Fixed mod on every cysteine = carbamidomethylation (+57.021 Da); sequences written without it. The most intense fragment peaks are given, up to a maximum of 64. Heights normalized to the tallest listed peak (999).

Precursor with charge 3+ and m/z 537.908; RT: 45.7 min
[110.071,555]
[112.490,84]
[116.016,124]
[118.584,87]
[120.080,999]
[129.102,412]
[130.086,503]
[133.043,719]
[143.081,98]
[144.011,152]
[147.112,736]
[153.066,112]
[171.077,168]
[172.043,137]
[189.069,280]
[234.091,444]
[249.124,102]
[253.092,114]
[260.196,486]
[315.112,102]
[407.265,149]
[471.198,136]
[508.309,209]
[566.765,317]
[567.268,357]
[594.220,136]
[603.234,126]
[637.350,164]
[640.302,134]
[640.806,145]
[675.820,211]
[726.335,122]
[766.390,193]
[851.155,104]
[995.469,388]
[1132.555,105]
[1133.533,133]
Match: CTAFHDNEETFLK
Conf.: firm, 99%
Bond coverage: 11 of 12; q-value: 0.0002; From protein: Albumin (ALB, P02768); Species: Homo sapiens; Neutral mass: 1610.702 Da; Order not fixed by the main ion series: D6-N7
Interpreted peaks:
[110.071,555] (immonium H)
[112.490,84] (none)
[116.016,124] (none)
[118.584,87] (none)
[120.080,999] (immonium F)
[129.102,412] (y1-H2O)
[130.086,503] (y1-NH3)
[133.043,719] (a1)
[143.081,98] (none)
[144.011,152] (none)
[147.112,736] (y1)
[153.066,112] (none)
[171.077,168] (none)
[172.043,137] (none)
[189.069,280] (none)
[234.091,444] (a2)
[249.124,102] (internal TF)
[253.092,114] (internal HD)
[260.196,486] (y2)
[315.112,102] (b3-H2O)
[407.265,149] (y3)
[471.198,136] (internal AFHD)
[508.309,209] (y4)
[566.765,317] (y9++)
[567.268,357] (y9++ isotope)
[594.220,136] (b10-H2O++)
[603.234,126] (b10++)
[637.350,164] (y5)
[640.302,134] (y10++)
[640.806,145] (y10++ isotope)
[675.820,211] (y11++)
[726.335,122] (y12++)
[766.390,193] (y6)
[851.155,104] (none)
[995.469,388] (y8)
[1132.555,105] (none)
[1133.533,133] (none)

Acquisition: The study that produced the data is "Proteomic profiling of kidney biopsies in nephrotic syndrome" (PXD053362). Taxonomy: Homo sapiens. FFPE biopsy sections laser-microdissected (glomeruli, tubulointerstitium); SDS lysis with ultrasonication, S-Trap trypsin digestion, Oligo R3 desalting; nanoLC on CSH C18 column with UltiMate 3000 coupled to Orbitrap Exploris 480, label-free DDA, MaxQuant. Experimental condition: material: laser-microdissected kidney biopsy tissue (FFPE); clinical group: idiopathic nephrotic syndrome. Proteins were cut into peptides with trypsin. Fragmentation was carried out by HCD, with Orbitrap Exploris 480 as the instrument.